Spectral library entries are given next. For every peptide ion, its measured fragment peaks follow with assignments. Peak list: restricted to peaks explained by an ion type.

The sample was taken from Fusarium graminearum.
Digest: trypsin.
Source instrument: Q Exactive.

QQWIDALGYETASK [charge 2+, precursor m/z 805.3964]
129.102 , 355 "y1-H2O+"
136.076 , 330 "Y immonium"
147.113 , 224 "y1+"
159.092 , 999 "W immonium"
234.146 , 234 "y2+"
239.114 , 641 "b2-H2O+"
240.099 , 328 "b2-NH3+"
257.125 , 406 "b2+"
305.182 , 185 "y3+"
406.231 , 282 "y4+"
426.179 , 472 "b3-NH3+"
443.203 , 264 "b3+"
535.274 , 232 "y5+"
539.263 , 180 "b4-NH3+"
698.339 , 350 "y6+"
755.361 , 815 "y7+"
796.392 , 610 "p-H2O++"
868.446 , 277 "y8+"
939.486 , 465 "y9+"
1054.505 , 900 "y10+"
1167.591 , 478 "y11+"
1353.689 , 428 "y12+"
ID confidence: 0.99

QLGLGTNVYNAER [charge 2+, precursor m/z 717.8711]
101.072 , 65 "a1+"
136.076 , 70 "Y immonium"
143.118 , 84 "int LG-CO"
171.113 , 67 "int LG"
175.119 , 234 "y1+"
214.156 , 503 "a2+"
224.140 , 192 "b2-H2O+"
225.124 , 144 "b2-NH3+"
242.150 , 266 "b2+"
281.161 , 107 "b3-H2O+"
282.147 , 64 "b3-NH3+"
299.172 , 196 "b3+"
375.201 , 90 "y3+"
394.247 , 58 "b4-H2O+"
395.233 , 58 "b4-NH3+"
489.242 , 203 "y4+"
503.244 , 74 "y9-H2O++"
652.307 , 502 "y5+"
708.867 , 516 "p-H2O++"
751.375 , 269 "y6+"
865.416 , 340 "y7+"
966.470 , 186 "y8+"
1005.479 , 120 "y9-H2O+"
1023.489 , 999 "y9+"
1136.569 , 173 "y10+"
1176.577 , 81 "y11-NH3+"
1193.595 , 899 "y11+"
1306.676 , 56 "y12+"
ID confidence: 0.99

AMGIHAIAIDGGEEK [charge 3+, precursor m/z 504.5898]
110.072 , 369 "H immonium"
129.103 , 164 "y1-H2O+"
130.087 , 85 "y1-NH3+"
147.113 , 127 "y1+"
175.090 , 423 "a2+"
187.072 , 70 "int GE"
203.085 , 80 "b2+"
209.104 , 166 "int HA"
258.145 , 205 "y2-H2O+"
276.156 , 193 "y2+"
308.172 , 251 "int GIH"
322.188 , 85 "int IHA"
359.120 , 78 "int DGGE"
379.209 , 235 "int GIHA"
393.225 , 77 "int HAIA"
462.220 , 106 "y4+"
510.251 , 167 "b5+"
519.242 , 436 "y5+"
553.293 , 76 "a6+"
570.290 , 145 "y11++"
581.288 , 246 "b6+"
616.259 , 79 "y6-H2O+"
617.246 , 105 "y6-NH3+"
634.270 , 999 "y6+"
666.377 , 69 "a7+"
694.372 , 252 "b7+"
747.351 , 173 "y7+"
765.409 , 354 "b8+"
818.391 , 185 "y8+"
931.475 , 144 "y9+"
1002.513 , 147 "y10+"
ID confidence: 0.99